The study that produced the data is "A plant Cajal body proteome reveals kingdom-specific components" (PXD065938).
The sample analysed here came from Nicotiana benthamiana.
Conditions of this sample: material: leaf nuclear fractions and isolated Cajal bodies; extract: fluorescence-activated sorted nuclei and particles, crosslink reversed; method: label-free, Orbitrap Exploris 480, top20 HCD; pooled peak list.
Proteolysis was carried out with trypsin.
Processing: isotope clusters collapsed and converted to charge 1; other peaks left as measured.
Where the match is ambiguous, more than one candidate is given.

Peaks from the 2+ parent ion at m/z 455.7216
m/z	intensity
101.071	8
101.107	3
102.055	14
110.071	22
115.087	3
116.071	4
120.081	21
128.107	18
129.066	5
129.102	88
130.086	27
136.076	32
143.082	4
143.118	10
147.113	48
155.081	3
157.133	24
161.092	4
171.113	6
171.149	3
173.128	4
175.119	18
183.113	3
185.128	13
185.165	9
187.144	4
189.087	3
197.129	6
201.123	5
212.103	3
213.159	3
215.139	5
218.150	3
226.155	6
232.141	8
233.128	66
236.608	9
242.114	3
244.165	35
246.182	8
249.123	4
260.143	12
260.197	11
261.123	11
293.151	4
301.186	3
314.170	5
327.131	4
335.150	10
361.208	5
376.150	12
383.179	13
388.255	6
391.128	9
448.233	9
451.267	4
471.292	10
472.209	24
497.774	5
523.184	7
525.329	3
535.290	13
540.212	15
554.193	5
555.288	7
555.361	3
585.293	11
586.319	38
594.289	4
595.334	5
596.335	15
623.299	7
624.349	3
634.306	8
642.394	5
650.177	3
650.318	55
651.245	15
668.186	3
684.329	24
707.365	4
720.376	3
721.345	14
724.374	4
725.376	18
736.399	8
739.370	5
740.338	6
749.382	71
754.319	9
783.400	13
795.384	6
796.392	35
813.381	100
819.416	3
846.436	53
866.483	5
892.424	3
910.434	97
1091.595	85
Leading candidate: PYDM(ox)QLK (prob. 0.99)
PTMs: oxidation on M4 | Calculated monoisotopic mass: 909.4266 Da | Cleavages seen: 6 of 6 | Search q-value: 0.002 | From protein: Cytochrome f (petA, Q3C1I8) | Position in protein: 87-93 | Observed mass: 909.429 Da | Peptide ends: one end was not made by the enzyme
Peak identities:
mz,ion
813.381,y6
910.434,prec
129.102,y1-H2O
749.382,y6-CH4SO
233.128,a2
650.318,y5
147.113,y1
586.319,y5-CH4SO
136.076,immonium Y
130.086,y1-NH3
651.245,b5
535.290,y4
376.150,b3
261.123,b2
260.197,y2
471.292,y4-CH4SO
391.128,DM(ox)Q internal
101.071,immonium Q
523.184,b4
388.255,y3
554.193,YDM(ox)Q internal
101.107,immonium K